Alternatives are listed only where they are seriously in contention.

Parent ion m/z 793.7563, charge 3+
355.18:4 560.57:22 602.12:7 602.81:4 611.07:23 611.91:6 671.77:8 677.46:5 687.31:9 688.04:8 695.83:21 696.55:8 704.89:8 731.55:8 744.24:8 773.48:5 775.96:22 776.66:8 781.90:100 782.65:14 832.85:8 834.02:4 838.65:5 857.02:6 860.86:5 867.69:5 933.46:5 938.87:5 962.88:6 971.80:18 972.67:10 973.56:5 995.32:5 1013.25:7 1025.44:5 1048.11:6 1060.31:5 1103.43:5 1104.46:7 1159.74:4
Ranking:
1) DIR(+10)PSDIAQITSTPTSSMLTVK(+8), probability 70%
Annotated peaks: 355.18 -> y3; 560.57 -> b10(2+); 611.07 -> b11(2+); 687.31 -> y13(2+); 695.83 -> b13-H2O(2+); 704.89 -> b13(2+); 744.24 -> b14-H2O(2+); 773.48 -> y7; 971.80 -> y9; 972.67 -> y9 iso1; 1013.25 -> b19(2+); 1159.74 -> y11

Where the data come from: Species of origin: Mus musculus. Peptides were generated by digestion with trypsin. MS instrument: LTQ Orbitrap Elite. Expect fragment mass errors of up to 0.5 m/z.